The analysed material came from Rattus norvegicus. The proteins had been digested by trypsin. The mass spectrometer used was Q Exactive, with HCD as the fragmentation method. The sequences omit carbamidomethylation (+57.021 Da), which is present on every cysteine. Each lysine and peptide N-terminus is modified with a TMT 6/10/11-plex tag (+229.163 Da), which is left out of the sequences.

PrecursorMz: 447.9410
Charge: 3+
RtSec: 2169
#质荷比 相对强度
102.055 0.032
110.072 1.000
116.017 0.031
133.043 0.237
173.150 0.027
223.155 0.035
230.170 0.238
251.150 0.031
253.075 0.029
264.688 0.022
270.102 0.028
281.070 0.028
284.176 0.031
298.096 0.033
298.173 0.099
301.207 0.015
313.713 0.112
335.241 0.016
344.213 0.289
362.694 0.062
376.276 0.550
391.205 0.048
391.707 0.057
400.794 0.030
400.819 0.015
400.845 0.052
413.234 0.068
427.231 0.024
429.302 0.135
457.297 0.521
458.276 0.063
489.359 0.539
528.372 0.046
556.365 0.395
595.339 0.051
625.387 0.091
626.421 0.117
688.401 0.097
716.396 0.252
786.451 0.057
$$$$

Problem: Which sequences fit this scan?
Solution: NLVCHLK
Match confidence: high, 99%
Alternatives: none

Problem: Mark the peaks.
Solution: 110.072: immonium H; 376.276: y1; 489.359: y2; 457.297: b2; 556.365: b3; 344.213: b1; 716.396: b4; 230.170: tag ion; 133.043: immonium C(cam); 429.302: a2; 626.421: y3; 313.713: y3(2+); 688.401: a4; 786.451: y4; 528.372: a3; 223.155: internal HL-CO; 298.096: internal CH; 251.150: internal HL; 270.102: internal CH-CO; 427.231: b5(2+)

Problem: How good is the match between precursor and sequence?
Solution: Since the calculated m/z is 447.9408, the error works out to +0.6 ppm.

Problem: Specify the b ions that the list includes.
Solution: b1, b2, b3, b4 and b5.

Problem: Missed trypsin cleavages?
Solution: No missed sites.